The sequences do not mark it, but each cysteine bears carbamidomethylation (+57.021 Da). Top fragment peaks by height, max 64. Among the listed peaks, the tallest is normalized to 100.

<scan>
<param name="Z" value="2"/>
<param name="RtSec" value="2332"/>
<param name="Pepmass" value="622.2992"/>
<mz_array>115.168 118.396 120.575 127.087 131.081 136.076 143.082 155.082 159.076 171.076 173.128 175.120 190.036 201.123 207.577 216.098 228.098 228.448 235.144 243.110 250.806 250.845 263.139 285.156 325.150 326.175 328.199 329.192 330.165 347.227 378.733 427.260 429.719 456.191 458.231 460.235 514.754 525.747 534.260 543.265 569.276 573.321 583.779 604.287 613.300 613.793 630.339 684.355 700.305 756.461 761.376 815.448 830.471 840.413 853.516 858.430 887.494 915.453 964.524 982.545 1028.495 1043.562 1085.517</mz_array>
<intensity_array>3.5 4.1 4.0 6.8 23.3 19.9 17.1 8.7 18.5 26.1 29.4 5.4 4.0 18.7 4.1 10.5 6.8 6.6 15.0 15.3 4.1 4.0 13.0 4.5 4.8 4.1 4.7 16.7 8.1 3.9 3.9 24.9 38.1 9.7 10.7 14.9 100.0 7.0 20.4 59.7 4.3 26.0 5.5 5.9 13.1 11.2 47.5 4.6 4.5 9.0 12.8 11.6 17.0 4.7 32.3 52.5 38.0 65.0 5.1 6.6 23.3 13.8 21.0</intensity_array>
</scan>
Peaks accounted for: 175.12 -> y1 +R; 329.19 -> y3 +GP; 460.24 -> y4 +M; 573.32 -> y5 +L; 630.34 -> y6 +G; 761.38 -> y7 +M; 858.43 -> y8 +P; 429.72 -> y8++; 915.45 -> y9 +G; 458.23 -> y9++; 1028.50 -> y10 +P(+15.99); 514.75 -> y10++; 1085.52 -> y11 +G; 543.27 -> y11++; 159.08 -> b2 +SA; 216.10 -> b3 +G; 131.08 -> a2; 613.30 -> p-H2O++; 613.79 -> p-NH3++; 127.09 -> GP-CO internal; 143.08 -> GP(+15.99)-CO internal; 155.08 -> GP internal; 171.08 -> GP(+15.99) internal; 228.10 -> GP(+15.99)G internal; 325.15 -> GP(+15.99)GP internal; 456.19 -> P(+15.99)GPMG internal; 569.28 -> P(+15.99)GPMGL internal
Proposed peptides:
- SAGP(+15.99)GPMGLMGPR (0.99)
PTMs: oxidation on P4
Chemical formula: C51H86N16O16S2
Calculated monoisotopic mass: 1242.5849 Da
Backbone bonds with an ion: 10 of 12
Protein: Collagen alpha-2(I) chain (Col1a2, P02466)
Residues: 93-105
Organism: Rattus norvegicus
Precursor neutral mass: 1242.584 Da
Termini: one end was not made by the enzyme

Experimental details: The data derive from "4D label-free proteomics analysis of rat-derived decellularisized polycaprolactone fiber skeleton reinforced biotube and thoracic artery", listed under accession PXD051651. Sample species: Rattus norvegicus. Conditions of this sample: material: decellularized polycaprolactone fiber reinforced biotube. The peptides come from proteins digested with trypsin. Run on Orbitrap Fusion, fragmented with HCD.